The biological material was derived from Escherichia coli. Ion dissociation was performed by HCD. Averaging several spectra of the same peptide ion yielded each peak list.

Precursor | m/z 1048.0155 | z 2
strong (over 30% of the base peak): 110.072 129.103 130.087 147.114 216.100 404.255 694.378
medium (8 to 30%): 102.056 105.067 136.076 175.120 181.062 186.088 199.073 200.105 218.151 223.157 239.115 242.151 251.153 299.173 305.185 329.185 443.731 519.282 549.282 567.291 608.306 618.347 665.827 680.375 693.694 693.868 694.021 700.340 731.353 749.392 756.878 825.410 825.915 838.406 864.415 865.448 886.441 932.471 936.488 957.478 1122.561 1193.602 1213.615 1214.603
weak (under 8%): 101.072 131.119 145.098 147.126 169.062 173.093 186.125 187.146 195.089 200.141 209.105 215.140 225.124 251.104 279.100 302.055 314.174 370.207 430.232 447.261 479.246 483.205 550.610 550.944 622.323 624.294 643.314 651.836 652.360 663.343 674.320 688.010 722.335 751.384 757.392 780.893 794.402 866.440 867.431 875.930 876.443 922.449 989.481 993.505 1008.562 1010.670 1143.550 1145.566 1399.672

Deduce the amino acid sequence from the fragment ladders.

The neutral mass is 2094.016 Da for the 2+ precursor at m/z 1048.0155.

y-ion ladder, read starting at the C-terminus, from H2O plus a proton (19.018):
y1 147.114: +128.096 = K
y2 218.151: +71.037 = A
y3 305.185: +87.034 = S
y4 404.255: +99.070 = V
y5 519.282: +115.027 = D
y6 618.347: +99.065 = V
Interval from the last y ion to the full peptide (MH+): 1476.68 = an unassigned stretch

b series, read from the N-terminus, starting from a proton (1.007):
b2 216.100: +215.093 = a gap that could be N + T, or Q + S
b3 329.185: +113.085 = L/I
b4 430.232: +101.047 = T
b5 567.291: +137.059 = H
b6 680.375: +113.084 = L/I
b8 865.448: +185.073 = a gap that could be A + N, or G + Q
b9 936.488: +71.040 = A
b10 993.505: +57.017 = G
b11 1122.561: +129.056 = E
b12 1193.602: +71.041 = A

From b 1193.602, y 618.347 and the neutral mass: 284.08 = a gap that could be H + M(+15.99)

Sequence with mass gaps: (215.093 Da)LTHL(185.073 Da)AGEA(284.08 Da)VDVSAK. Mass does not tell L from I, so L stands for either.

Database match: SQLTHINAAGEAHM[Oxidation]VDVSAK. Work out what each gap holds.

Gap 215.093 -> SQ (215.091)
Gap 185.073 -> NA (185.080)
Gap 284.08 -> HM[Oxidation] (284.094)
The whole peptide comes to 2094.016 Da, against 2094.016 measured.

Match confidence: 95%
Peak annotations: imm. Q at 101.072, imm. E at 102.056, imm. H at 110.072, y1-H2O+ at 129.103, y1-NH3+ at 130.087, y1+ at 147.114, b2-NH3+ at 199.073, AAG internal at 200.105, y2-H2O+ at 200.141, b2+ at 216.100, y2+ at 218.151, INA internal at 299.173, y3+ at 305.185, VDV internal at 314.174, b3+ at 329.185, INAA internal at 370.207, y4+ at 404.255, b4+ at 430.232, y5+ at 519.282, b5-H2O+ at 549.282, b5+ at 567.291, y6+ at 618.347, b6-NH3+ at 663.343, b13++ at 665.827, b6+ at 680.375, b8+ at 865.448, b8+ 13C at 866.440, b8+ 13C2 at 867.431, b9+ at 936.488, b10+ at 993.505, b11+ at 1122.561, b12+ at 1193.602